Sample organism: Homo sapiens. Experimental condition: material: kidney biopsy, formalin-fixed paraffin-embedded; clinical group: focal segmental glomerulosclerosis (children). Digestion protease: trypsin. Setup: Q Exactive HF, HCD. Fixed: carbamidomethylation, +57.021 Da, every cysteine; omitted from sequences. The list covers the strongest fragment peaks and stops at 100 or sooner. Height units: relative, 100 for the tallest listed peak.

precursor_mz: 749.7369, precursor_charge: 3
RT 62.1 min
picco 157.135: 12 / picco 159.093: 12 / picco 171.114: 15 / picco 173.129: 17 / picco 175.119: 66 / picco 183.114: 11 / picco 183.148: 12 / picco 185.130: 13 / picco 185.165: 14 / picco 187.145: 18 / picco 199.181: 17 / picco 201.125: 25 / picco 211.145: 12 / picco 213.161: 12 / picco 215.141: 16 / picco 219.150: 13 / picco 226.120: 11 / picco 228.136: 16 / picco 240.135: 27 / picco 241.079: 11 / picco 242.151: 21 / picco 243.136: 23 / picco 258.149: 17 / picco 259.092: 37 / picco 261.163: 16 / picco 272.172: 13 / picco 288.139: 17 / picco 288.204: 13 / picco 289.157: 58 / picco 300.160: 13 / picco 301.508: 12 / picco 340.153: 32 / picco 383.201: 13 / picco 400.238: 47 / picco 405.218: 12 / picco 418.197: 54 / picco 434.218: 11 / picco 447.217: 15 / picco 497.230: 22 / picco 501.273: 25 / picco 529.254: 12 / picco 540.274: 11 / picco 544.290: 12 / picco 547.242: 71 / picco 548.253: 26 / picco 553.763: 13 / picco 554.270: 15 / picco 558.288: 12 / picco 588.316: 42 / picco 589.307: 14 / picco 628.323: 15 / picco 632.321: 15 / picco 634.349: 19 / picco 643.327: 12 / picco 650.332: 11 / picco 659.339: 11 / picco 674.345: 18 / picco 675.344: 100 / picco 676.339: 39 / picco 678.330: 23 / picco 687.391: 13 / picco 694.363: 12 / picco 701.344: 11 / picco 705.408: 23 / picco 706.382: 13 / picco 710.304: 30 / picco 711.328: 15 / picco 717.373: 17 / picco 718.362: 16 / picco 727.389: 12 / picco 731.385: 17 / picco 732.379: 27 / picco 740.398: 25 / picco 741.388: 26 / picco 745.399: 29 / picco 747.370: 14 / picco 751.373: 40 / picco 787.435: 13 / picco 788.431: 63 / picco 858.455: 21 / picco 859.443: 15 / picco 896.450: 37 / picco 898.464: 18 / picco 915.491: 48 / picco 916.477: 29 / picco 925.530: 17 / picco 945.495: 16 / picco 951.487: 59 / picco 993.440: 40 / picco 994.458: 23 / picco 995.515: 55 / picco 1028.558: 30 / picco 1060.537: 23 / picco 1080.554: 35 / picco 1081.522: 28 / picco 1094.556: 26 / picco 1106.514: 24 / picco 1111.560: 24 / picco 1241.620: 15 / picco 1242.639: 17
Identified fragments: no assignments
Peptide matches: not identified
Neutral mass: 2246.189 Da